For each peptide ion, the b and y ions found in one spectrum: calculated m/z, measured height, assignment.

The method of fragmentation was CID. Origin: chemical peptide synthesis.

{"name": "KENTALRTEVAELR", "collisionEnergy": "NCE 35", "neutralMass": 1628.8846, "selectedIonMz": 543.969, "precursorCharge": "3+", "mz_values": [175.12,258.14,288.20,407.23,417.25,457.76,487.27,488.28,522.28,571.81,579.34,587.35,607.33,629.86,657.36,671.85,686.88,716.39,728.39,751.40,817.44,1086.63], "intensity_values": [0.038,0.013,0.633,0.038,0.013,0.013,0.038,0.063,0.101,0.038,0.089,0.089,0.038,0.101,0.051,0.506,0.620,0.025,0.051,1.000,0.038,0.025], "ion": ["y1","b2","y2","b7²⁺","y3","b8²⁺","y8²⁺","y4","b9²⁺","b10²⁺","y10²⁺","y5","b11²⁺","y11²⁺","b6","b12²⁺","y12²⁺","y6","b13²⁺","y13²⁺","y7","y9"]}

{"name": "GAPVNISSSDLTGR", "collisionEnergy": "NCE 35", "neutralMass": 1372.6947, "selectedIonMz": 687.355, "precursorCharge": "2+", "mz_values": [232.14,325.19,333.19,439.23,446.27,552.31,561.30,623.33,639.35,648.33,658.84,726.38,735.36,813.41,822.40,928.44,935.48,1041.52,1049.52,1142.57,1148.59], "intensity_values": [0.020,0.020,0.030,0.010,0.020,0.140,0.030,1.000,0.040,0.040,0.010,0.010,0.100,0.010,0.370,0.010,0.080,0.030,0.120,0.030,0.010], "ion": ["y2","b4","y3","b5","y4","b6","y5","y12²⁺","b7","y6","y13²⁺","b8","y7","b9","y8","b10","y9","b11","y10","b12","y11"]}

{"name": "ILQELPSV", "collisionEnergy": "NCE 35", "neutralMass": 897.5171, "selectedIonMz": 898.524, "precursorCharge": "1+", "mz_values": [302.17,355.23,415.26,484.28,544.30,597.36,672.36,694.41,781.45], "intensity_values": [0.030,0.040,0.030,0.230,0.010,1.000,0.030,0.050,0.070], "ion": ["y3","b3","y4","b4","y5","b5","y6","b6","b7"]}